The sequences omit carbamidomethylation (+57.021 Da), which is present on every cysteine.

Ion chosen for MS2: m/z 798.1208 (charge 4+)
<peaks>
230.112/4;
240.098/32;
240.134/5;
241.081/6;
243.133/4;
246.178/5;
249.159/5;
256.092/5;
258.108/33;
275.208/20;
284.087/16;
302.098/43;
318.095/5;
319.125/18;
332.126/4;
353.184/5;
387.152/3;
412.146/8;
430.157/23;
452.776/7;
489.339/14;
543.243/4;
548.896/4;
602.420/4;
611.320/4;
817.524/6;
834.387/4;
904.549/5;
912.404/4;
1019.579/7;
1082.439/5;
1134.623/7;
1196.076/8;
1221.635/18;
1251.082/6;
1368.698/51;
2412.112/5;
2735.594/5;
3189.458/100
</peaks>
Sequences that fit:
1) DGEQIEQEEDDEKYIFSDDSSQLTIKK	strong, 90%
PTMs: none
Calculated monoisotopic mass: 3188.4521 Da
Mass error: +0.6 ppm
Bonds covered: 11 of 26
Source protein: Neural cell adhesion molecule 1 (NCAM1, P13591)
Residues: 250-276
Organism: Homo sapiens
Labelled peaks: 275.21 = y2; 489.34 = y4; 602.42 = y5; 817.52 = y7; 904.55 = y8; 452.78 = y8++; 1019.58 = y9; 1221.64 = y11; 611.32 = y11++; 1368.70 = y12; 302.10 = b3; 430.16 = b4; 543.24 = b5; 1251.08 = y21-NH3++; 284.09 = b3-H2O; 412.15 = b4-H2O; 3189.46 = precursor; 230.11 = internal EQ-CO; 240.10 = internal EQ-H2O; 243.13 = internal IE; 258.11 = internal EQ; 318.10 = internal SDD; 387.15 = internal EQE

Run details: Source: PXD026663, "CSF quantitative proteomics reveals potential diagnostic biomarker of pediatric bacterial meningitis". Sample species: Homo sapiens. Experimental condition: material: cerebrospinal fluid. Enzyme used for proteolysis: trypsin. For these measurements the instrument was Q Exactive. The software merged each recognised isotope cluster into one peak at charge 1.